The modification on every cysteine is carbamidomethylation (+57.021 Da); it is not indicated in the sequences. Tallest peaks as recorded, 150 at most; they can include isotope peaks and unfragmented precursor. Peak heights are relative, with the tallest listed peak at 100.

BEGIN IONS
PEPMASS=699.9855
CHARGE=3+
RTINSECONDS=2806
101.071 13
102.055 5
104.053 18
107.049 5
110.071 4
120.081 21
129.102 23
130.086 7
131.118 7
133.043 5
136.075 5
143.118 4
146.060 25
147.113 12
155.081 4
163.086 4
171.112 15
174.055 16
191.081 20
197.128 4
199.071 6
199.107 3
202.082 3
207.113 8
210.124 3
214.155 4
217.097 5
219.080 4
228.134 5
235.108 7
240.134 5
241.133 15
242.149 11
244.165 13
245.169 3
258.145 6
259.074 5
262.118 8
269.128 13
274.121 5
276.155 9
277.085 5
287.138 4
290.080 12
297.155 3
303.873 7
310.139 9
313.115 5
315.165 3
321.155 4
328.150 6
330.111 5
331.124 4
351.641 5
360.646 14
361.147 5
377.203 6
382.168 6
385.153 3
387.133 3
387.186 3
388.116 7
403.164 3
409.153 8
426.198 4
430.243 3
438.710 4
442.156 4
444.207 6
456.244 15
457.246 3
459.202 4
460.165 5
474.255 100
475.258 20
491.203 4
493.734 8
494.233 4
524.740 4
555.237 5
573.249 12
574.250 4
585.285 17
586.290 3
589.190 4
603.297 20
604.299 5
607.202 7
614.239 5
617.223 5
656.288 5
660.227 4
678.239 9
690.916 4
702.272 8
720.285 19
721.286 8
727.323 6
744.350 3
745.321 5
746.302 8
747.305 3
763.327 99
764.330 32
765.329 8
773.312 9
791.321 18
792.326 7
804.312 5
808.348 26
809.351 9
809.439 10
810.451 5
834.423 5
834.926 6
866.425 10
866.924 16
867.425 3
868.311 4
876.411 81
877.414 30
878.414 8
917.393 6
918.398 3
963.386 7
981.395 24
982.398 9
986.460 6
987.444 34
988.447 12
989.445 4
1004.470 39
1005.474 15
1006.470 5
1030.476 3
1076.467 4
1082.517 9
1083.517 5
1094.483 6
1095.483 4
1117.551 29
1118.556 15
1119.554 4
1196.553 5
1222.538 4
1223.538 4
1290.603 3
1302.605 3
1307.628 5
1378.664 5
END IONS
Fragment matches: 101.071 is immonium Q; 102.055 is immonium E; 104.053 is immonium M; 129.102 is y(1)-H2O; 130.086 is y(1)-NH3; 133.043 is immonium C(cam); 143.118 is a(2); 147.113 is y(1); 171.112 is b(2); 199.107 is int PT; 202.082 is int GGS; 210.124 is b(3)-H2O; 214.155 is int LQ-CO; 219.080 is int M(ox)A; 228.134 is b(3); 242.149 is int LQ; 258.145 is y(2)-H2O; 259.074 is int EM(ox)-H2O; 262.118 is int AW(kyn); 274.121 is int IC; 276.155 is y(2); 277.085 is int EM(ox); 290.080 is int CE; 297.155 is b(4)-H2O; 310.139 is int EPT-H2O; 315.165 is b(4); 328.150 is int EPT; 331.124 is int GGSE; 377.203 is y(3); 382.168 is y(6)++; 385.153 is int ICE-H2O; 387.133 is int CEP; 403.164 is int ICE; 409.153 is int M(ox)AW(kyn); 426.198 is b(5)-H2O; 438.710 is y(7)++; 444.207 is b(5); 456.244 is y(4)-H2O; 457.246 is y(4)-H2O isotope; 474.255 is y(4); 475.258 is y(4) isotope; 493.734 is y(8)-H2O++; 494.233 is y(8)-H2O++ isotope; 555.237 is b(6)-H2O; 573.249 is b(6); 574.250 is b(6) isotope; 585.285 is y(5)-H2O; 586.290 is y(5)-H2O isotope; 603.297 is y(5); 604.299 is y(5) isotope; 656.288 is b(7)-CH4SO; 702.272 is b(7)-H2O; 720.285 is b(7); 721.286 is b(7) isotope; 727.323 is b(8)-CH4SO; 745.321 is y(6)-H2O; 746.302 is y(6)-NH3; 747.305 is y(6)-NH3 isotope; 763.327 is y(6); 764.330 is y(6) isotope; 765.329 is y(6) 2nd isotope; 773.312 is b(8)-H2O; 791.321 is b(8); 792.326 is b(8) isotope; 876.411 is y(7); 877.414 is y(7) isotope; 878.414 is y(7) 2nd isotope; 917.393 is b(9)-CH4SO; 918.398 is b(9)-CH4SO isotope; 963.386 is b(9)-H2O; 981.395 is b(9); 982.398 is b(9) isotope; 986.460 is y(8)-H2O; 987.444 is y(8)-NH3; 988.447 is y(8)-NH3 isotope; 989.445 is y(8)-NH3 2nd isotope; 1004.470 is y(8); 1005.474 is y(8) isotope; 1006.470 is y(8) 2nd isotope; 1030.476 is b(10)-CH4SO; 1076.467 is b(10)-H2O; 1094.483 is b(10); 1095.483 is b(10) isotope; 1117.551 is y(9); 1118.556 is y(9) isotope; 1119.554 is y(9) 2nd isotope; 1222.538 is b(11); 1223.538 is b(11) isotope; 1290.603 is y(10)-NH3; 1307.628 is y(10); 1378.664 is y(11)
Match: IGGSEEM(ox)AW(kyn)LQICEPTEK (prob. 0.90)
Molecular formula: C88H140N22O33S2
Theoretical neutral mass: 2096.9395 Da
Explained intensity: 71%
Bonds covered: 16 of 17
Residues the ladder does not order: I1-G2

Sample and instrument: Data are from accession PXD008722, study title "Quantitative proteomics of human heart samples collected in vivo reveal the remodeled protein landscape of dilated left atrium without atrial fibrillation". Source organism: Homo sapiens. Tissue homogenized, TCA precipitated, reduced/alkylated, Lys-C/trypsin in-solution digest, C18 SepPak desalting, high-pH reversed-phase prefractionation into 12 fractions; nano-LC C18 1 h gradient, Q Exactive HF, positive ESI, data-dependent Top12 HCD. The sample: material: right atrium biopsy; clinical group: mitral valve regurgitation; fraction: 1. Peptides were produced with trypsin as the protease. Peptide fragmentation: HCD.